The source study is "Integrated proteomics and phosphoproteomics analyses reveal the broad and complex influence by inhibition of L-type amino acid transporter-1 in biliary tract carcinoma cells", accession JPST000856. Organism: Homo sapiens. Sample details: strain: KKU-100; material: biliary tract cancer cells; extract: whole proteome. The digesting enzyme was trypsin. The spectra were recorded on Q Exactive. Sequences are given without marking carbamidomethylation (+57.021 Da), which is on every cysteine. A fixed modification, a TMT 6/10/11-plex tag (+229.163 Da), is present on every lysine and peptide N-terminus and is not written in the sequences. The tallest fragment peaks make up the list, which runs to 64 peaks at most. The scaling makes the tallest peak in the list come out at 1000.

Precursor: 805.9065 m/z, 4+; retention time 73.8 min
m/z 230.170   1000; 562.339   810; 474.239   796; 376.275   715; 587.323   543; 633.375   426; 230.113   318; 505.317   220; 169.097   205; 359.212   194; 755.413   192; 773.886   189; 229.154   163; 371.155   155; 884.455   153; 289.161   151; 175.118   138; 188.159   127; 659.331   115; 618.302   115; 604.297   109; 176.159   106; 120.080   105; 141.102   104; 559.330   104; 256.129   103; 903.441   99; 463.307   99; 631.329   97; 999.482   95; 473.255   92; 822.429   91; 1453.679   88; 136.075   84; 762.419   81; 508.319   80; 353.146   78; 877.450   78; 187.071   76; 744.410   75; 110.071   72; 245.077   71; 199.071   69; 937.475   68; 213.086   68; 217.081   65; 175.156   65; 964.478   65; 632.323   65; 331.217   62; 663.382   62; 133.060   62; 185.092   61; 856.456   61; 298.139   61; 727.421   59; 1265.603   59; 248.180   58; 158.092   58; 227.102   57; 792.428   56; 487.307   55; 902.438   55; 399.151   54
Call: EDLPAENGETKTEESPASDEAGEK (99%)
Modified residues: only the fixed ones
Chemical formula: C126[13C]12H221N30[15N]3O54
Calculated mass: 3219.5875 Da
Precursor mass error: +2.9 ppm
Intensity explained: 66%
Backbone bonds with an ion: 12 of 23
Protein match: Non-histone chromosomal protein HMG-14 (HMGN1, P05114)
Location: 72-95
Protein's organism: Homo sapiens
Measured neutral mass: 3219.597 Da
Order not shown by the fragments: P4-A5, N7-A17
Peak identities: 230.170 [intact tag], 562.339 [y3], 474.239 [b2], 376.275 [y1], 587.323 [b3], 633.375 [y4], 505.317 [y2], 169.097 [internal PA], 359.212 [b1], 755.413 [b5], 371.155 [internal PASD], 884.455 [b6], 141.102 [internal PA-28], 559.330 [a3], 256.129 [internal SPA], 762.419 [y5], 877.450 [y6], 187.071 [internal GE], 744.410 [y5-18], 245.077 [internal DE], 199.071 [internal ES-18], 217.081 [internal ES], 964.478 [y7], 331.217 [a1], 185.092 [internal SP], 856.456 [a6], 298.139 [internal PAE], 727.421 [a5], 487.307 [y2-18]